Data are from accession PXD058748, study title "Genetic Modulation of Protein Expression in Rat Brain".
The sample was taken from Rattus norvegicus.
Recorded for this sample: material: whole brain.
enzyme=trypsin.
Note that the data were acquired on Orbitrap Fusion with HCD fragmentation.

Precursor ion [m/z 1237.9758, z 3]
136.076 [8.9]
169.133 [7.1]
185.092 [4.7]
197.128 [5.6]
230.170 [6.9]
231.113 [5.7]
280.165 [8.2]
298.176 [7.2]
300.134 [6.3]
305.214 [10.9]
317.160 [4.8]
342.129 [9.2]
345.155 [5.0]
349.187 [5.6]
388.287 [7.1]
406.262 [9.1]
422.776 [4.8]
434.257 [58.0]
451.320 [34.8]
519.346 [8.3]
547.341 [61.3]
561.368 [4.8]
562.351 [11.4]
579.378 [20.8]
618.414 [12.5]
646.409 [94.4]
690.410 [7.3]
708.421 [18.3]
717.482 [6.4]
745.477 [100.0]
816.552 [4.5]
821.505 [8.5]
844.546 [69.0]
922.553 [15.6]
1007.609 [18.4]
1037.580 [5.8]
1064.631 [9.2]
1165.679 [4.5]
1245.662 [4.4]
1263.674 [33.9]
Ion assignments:
451.320	y1 +K[TMTpro]
579.378	y2 +Q
708.421	y3 +E
821.505	y4 +L
922.553	y5 +T
1037.580	y6 +D
1263.674	y8 +PE
434.257	b1 +[TMTpro]-E
547.341	b2 +L
646.409	b3 +V
745.477	b4 +V
844.546	b5 +V
1007.609	b6 +Y
1064.631	b7 +G
1165.679	b8 +T
561.368	y2-H2O
562.351	y2-NH3
690.410	y3-H2O
1245.662	y8-H2O
406.262	a1
519.346	a2
618.414	a3
717.482	a4
816.552	a5
169.133	internal PV-CO
185.092	internal SP
197.128	internal PV
280.165	internal PVT-H2O
298.176	internal PVT
342.129	internal PED
136.076	Imm-Y
305.214	whole tag
Rank 1: [TMTpro]-ELVVVYGTTENSPVTFM[Oxidation]NFPEDTLEQK[TMTpro]
Est. probability: 0.99
PTMs: a TMTpro tag on the N-terminus, oxidation on M17 and a TMTpro tag on K27 | Molecular formula: C154[13C]14H261N33[15N]4O54S | Monoisotopic mass: 3710.8886 Da | Precursor mass error: +4.6 ppm | Bonds covered: 15 of 26 | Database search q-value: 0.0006 | Observed mass: 3710.906 Da